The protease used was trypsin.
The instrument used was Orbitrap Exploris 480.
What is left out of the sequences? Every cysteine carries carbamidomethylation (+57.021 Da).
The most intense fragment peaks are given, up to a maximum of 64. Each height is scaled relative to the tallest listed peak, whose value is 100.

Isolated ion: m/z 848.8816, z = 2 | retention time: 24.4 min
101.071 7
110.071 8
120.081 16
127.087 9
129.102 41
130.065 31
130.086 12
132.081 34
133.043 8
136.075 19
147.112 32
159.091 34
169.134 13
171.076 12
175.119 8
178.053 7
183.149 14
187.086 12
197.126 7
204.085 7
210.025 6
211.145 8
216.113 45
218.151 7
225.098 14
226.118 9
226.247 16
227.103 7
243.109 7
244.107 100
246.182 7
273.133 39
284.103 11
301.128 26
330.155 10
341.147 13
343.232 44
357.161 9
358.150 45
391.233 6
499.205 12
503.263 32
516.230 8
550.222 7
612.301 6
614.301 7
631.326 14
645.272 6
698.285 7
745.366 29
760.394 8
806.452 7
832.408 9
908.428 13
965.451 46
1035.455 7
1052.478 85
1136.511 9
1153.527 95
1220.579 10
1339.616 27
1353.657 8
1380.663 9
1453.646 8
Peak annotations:
244.11  b2+
1153.53  y10+
1052.48  y9+
965.45  y8+
216.11  a2+
358.15  b3+
343.23  y3+
129.10  y1-H2O+
273.13  int WN-CO
159.09  W immonium
503.26  y4+
147.11  y1+
745.37  y6+
1339.62  y11+
301.13  int WN
136.08  Y immonium
631.33  y5+
908.43  y7+
169.13  int PV-CO
130.09  y1-NH3+
330.16  a3+
357.16  int CPV
1136.51  y10-NH3+
133.04  C(cam) immonium
1453.65  y12+
614.30  y5-NH3+
197.13  int PV
1035.46  y9-NH3+
243.11  int NQ
246.18  y2+
101.07  Q immonium
645.27  b5+
Putative peptide: GWNWTSGYNQCPVK (prob. 99%)
PTMs: only the fixed ones
Formula: C76H105N21O22S
Monoisotopic mass: 1695.7464 Da
Precursor mass error: +1.3 ppm
Backbone bonds with an ion: 12 of 13
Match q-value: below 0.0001
Measured neutral mass: 1695.749 Da
Residues whose order the peaks leave open: G1-W2